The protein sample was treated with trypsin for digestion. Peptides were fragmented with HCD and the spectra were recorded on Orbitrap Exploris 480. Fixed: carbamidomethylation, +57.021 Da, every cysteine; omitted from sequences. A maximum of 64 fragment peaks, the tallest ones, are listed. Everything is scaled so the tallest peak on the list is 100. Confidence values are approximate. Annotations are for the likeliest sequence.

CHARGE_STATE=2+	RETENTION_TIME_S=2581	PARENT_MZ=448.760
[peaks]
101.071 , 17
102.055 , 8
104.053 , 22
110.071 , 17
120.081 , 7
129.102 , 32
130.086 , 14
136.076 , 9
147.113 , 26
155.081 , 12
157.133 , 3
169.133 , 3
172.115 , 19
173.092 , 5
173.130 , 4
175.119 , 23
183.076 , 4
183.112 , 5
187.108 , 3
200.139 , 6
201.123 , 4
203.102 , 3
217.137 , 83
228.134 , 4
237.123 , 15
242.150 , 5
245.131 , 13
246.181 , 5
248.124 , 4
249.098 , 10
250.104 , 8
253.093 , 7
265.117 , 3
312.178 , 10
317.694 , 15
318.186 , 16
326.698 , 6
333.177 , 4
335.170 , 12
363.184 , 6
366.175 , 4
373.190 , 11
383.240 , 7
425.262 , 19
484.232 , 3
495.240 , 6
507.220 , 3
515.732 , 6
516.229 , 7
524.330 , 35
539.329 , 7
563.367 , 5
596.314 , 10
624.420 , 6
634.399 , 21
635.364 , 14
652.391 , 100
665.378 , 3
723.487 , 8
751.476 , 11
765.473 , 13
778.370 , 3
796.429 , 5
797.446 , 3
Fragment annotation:
ion	m/z
y(1)	175.119
y(2)	312.178
y(3)	425.262
y(4)	524.330
y(5)	652.391
y(5)++	326.698
y(6)	765.473
y(6)++	383.240
b(2)	245.131
b(3)	373.190
y(5)-NH3	635.364
y(5)-NH3++	318.186
a(2)	217.137
int QV-CO	200.139
int QV	228.134
int IQ	242.150
imm(Q)	101.071
imm(M)	104.053
imm(H)	110.071
Peptide: MIQVIHR (99%)
Chemical formula: C39H69N13O9S
Monoisotopic mass: 895.5062 Da
Intensity explained: 54%
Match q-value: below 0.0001
Precursor neutral mass: 895.505 Da
Order taken from the database: none